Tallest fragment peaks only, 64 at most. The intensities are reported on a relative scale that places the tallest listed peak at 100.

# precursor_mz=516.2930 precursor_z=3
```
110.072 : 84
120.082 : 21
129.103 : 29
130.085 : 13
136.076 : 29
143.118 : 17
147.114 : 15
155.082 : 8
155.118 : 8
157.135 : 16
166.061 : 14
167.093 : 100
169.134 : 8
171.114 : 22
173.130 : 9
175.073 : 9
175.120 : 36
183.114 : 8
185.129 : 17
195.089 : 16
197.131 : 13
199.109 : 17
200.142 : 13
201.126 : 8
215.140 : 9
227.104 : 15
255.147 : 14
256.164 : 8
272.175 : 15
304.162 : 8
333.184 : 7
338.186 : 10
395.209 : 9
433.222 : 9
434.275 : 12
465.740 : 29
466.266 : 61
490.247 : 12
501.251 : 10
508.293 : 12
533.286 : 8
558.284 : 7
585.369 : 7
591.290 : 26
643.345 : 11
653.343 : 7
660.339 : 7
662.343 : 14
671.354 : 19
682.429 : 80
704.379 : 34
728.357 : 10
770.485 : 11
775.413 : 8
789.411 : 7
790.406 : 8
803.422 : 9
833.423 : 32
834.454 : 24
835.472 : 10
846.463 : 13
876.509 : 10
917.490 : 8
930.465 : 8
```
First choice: HGSIIYH(+57.02)PSLLPR [medium] / HGSIIYH(+57.02)PSILPR [very low]
Mass alone cannot separate the I and L versions.
Labelled peaks, taking the likeliest candidate:
```
110.072 : 84 = H immonium
120.082 : 21 = unassigned
129.103 : 29 = unassigned
130.085 : 13 = unassigned
136.076 : 29 = Y immonium
143.118 : 17 = unassigned
147.114 : 15 = unassigned
155.082 : 8 = unassigned
155.118 : 8 = unassigned
157.135 : 16 = unassigned
166.061 : 14 = unassigned
167.093 : 100 = a2
169.134 : 8 = unassigned
171.114 : 22 = unassigned
173.130 : 9 = unassigned
175.073 : 9 = unassigned
175.120 : 36 = y1
183.114 : 8 = unassigned
185.129 : 17 = unassigned
195.089 : 16 = b2
197.131 : 13 = unassigned
199.109 : 17 = unassigned
200.142 : 13 = unassigned
201.126 : 8 = unassigned
215.140 : 9 = unassigned
227.104 : 15 = unassigned
255.147 : 14 = y2-NH3
256.164 : 8 = unassigned
272.175 : 15 = y2
304.162 : 8 = unassigned
333.184 : 7 = unassigned
338.186 : 10 = unassigned
395.209 : 9 = b4
433.222 : 9 = b7 2+
434.275 : 12 = unassigned
465.740 : 29 = unassigned
466.266 : 61 = unassigned
490.247 : 12 = unassigned
501.251 : 10 = unassigned
508.293 : 12 = b5
533.286 : 8 = unassigned
558.284 : 7 = unassigned
585.369 : 7 = y5
591.290 : 26 = unassigned
643.345 : 11 = unassigned
653.343 : 7 = b6-H2O
660.339 : 7 = unassigned
662.343 : 14 = unassigned
671.354 : 19 = b6
682.429 : 80 = y6
704.379 : 34 = unassigned
728.357 : 10 = unassigned
770.485 : 11 = unassigned
775.413 : 8 = unassigned
789.411 : 7 = unassigned
790.406 : 8 = unassigned
803.422 : 9 = unassigned
833.423 : 32 = unassigned
834.454 : 24 = unassigned
835.472 : 10 = unassigned
846.463 : 13 = unassigned
876.509 : 10 = y7
917.490 : 8 = unassigned
930.465 : 8 = unassigned
```

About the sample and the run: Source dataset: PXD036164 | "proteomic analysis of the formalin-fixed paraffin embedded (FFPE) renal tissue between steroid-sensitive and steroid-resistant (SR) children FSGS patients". The biological material was derived from Homo sapiens. Sample conditions: material: kidney biopsy, formalin-fixed paraffin-embedded; clinical group: focal segmental glomerulosclerosis (children). Proteins were cut into peptides with trypsin. Fragmentation by HCD; spectra measured on Q Exactive HF.